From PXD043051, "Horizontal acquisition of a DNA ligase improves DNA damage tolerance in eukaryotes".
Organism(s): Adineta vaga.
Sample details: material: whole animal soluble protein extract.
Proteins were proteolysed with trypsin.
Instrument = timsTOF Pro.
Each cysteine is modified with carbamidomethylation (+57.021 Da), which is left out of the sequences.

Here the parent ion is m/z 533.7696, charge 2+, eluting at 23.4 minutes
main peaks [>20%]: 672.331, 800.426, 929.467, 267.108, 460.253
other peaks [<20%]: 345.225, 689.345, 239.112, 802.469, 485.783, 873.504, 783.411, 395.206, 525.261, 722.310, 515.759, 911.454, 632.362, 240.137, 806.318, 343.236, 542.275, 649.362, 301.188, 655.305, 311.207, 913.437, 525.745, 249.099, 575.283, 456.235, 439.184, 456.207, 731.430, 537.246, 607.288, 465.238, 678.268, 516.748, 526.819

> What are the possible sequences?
{"HEKPDDLGR": 0.99}

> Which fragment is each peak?
  239.112 a2
  249.099 b2-H2O
  267.108 b2
  345.225 y3
  395.206 b3
  456.207 internal-KPDD
  456.235 y8-H2O(2+)
  460.253 y4
  465.238 y8(2+)
  575.283 y5
  607.288 b5
  655.305 y6-NH3
  672.331 y6
  722.310 b6
  800.426 y7
  911.454 y8-H2O
  929.467 y8

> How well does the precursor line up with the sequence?
The expected m/z is 533.7674, making the error +4.1 ppm.

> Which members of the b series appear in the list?
b2, b3, b5 and b6.

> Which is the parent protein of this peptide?
Superoxide dismutase [Cu-Zn] (OXD698_LOCUS3272, A0A818JKV8, Adineta steineri), residues 152 to 160; the same sequence is also encoded elsewhere (other genes: 4).

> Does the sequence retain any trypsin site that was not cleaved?
Missed sites: 0.